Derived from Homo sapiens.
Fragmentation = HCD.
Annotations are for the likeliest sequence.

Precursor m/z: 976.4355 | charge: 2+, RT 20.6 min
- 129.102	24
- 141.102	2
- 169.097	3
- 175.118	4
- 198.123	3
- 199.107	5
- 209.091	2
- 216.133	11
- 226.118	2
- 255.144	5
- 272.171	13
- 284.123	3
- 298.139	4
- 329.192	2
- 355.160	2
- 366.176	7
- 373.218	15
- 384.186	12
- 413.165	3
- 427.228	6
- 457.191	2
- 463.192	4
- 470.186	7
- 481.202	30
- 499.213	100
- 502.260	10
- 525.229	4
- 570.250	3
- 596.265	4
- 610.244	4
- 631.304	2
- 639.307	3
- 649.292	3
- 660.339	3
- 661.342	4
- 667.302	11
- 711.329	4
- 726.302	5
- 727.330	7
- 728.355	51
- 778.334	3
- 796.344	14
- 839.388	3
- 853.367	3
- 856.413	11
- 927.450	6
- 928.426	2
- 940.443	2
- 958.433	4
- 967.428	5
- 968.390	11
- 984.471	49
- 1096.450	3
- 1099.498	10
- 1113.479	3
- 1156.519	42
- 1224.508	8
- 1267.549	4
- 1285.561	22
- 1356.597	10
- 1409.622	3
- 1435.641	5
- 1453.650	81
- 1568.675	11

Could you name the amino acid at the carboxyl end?
Residue: arginine (R).

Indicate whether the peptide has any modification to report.
Yes, as follows: cyclisation to pyroglutamate on the N-terminus.

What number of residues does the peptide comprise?
Peptide length = 19 residues.

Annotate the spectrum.
175.118 → y1 +R
272.171 → y2 +P
373.218 → y3 +T
502.260 → y4 +E
631.304 → y5 +E
728.355 → y6 +P
856.413 → y7 +Q
927.450 → y8 +A
984.471 → y9 +G
1099.498 → y10 +D
1156.519 → y11 +G
1285.561 → y12 +E
1356.597 → y13 +A
1453.650 → y14 +P
727.330 → y14++
1568.675 → y15 +D
384.186 → b4
499.213 → b5 +D
596.265 → b6 +P
667.302 → b7 +A
796.344 → b8 +E
853.367 → b9 +G
968.390 → b10 +D
1096.450 → b12 +GA
1224.508 → b13 +Q
255.144 → y2-NH3
711.329 → y6-NH3
839.388 → y7-NH3
570.250 → y11-NH3++
1267.549 → y12-H2O
1435.641 → y14-H2O
366.176 → b4-H2O
481.202 → b5-H2O
649.292 → b7-H2O
778.334 → b8-H2O
639.307 → a7
967.428 → p-H2O++
141.102 → internal PA-CO
169.097 → internal PA
198.123 → internal QP-CO
199.107 → internal TP
216.133 → internal SK
226.118 → internal QP
284.123 → internal DPA
298.139 → internal PAE
355.160 → internal QPE
413.165 → internal DPAE
457.191 → internal PEET
470.186 → internal PAEGD

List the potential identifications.
[Gln->pyro-Glu]-QGSKDPAEGDGAQPEETPR [very strong]

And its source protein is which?
Neutral alpha-glucosidase AB (GANAB, Q14697), residues 188 to 206.

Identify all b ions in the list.
b4, b5, b6, b7, b8, b9, b10, b12 and b13.